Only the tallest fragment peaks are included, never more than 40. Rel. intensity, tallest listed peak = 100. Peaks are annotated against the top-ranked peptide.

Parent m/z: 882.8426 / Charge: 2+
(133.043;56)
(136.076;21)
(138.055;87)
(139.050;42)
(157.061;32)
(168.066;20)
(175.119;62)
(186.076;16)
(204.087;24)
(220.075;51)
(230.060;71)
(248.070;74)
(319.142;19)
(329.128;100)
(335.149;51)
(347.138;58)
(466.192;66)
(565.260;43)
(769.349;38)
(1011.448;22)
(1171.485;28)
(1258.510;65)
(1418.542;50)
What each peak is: 175.119 y1+ +R, 335.149 y2+ +C(cam), 466.192 y3+ +M, 565.260 y4+ +V, 769.349 y6+ +GF, 1011.448 y8+ +QN, 1171.485 y9+ +C(cam), 1258.510 y10+ +S, 1418.542 y11+ +C(cam), 248.070 b2+ +C(cam)S, 347.138 b3+ +V, 230.060 b2-H2O+, 329.128 b3-H2O+, 133.043 a1+, 220.075 a2+, 319.142 a3+
Interpretation: C(cam)SVC(cam)SC(cam)QNGFVMC(cam)R
ID confidence: firm
PTMs: carbamidomethylation on C1, carbamidomethylation on C4, carbamidomethylation on C6 and carbamidomethylation on C13
Formula: C67H109N23O23S5
Precursor error: +2.1 ppm
Explained intensity: 78%
Cleavages seen: 10 of 13
Precursor neutral mass: 1763.671 Da
Stretches of unproven order: C1-S2, Q7-N8, G9-F10

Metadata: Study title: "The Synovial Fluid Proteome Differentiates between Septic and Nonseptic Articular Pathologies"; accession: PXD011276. Sample origin: Equus caballus. Experimental condition: material: synovial fluid; health: osteochondrosis; extract: ProteoMiner low-abundance protein enrichment, on-bead tryptic digest. Cleaved with trypsin. The mass spectrometer used for acquisition was Q Exactive.